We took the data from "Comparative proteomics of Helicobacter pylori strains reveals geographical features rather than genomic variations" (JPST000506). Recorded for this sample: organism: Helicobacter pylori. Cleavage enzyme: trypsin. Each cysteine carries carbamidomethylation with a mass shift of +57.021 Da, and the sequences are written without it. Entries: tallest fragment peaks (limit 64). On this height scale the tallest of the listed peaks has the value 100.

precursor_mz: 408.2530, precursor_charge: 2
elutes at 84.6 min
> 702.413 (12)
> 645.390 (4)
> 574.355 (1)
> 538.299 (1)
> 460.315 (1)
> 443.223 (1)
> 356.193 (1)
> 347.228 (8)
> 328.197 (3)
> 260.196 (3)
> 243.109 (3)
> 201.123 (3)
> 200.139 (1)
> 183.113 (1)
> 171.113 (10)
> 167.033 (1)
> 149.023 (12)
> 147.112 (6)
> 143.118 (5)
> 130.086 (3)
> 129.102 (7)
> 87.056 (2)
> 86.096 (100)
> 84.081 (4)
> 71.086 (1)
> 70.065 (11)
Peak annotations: 86.10 (L/I immonium), 702.41 (y7), 171.11 (b2), 347.23 (y3), 129.10 (y1-H2O), 147.11 (y1), 143.12 (a2), 84.08 (K-NH3 immonium), 645.39 (y6), 130.09 (y1-NH3), 243.11 (int(GAN)), 201.12 (int(IS)), 328.20 (a4), 260.20 (y2), 87.06 (N immonium), 356.19 (b4), 183.11 (int(IS-H2O)), 538.30 (b6-H2O), 460.32 (y4), 574.36 (y5)
Top hit: LGANISLK [very strong]
Molecular formula: C36H66N10O11
Calculated mass: 814.4913 Da
Error: +0.2 ppm
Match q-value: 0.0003
From protein: UDP-N-acetylglucosamine 1-carboxyvinyltransferase (murA, P56189)
Protein's organism: Helicobacter pylori
Neutral mass: 814.491 Da
Residues whose order the peaks leave open: none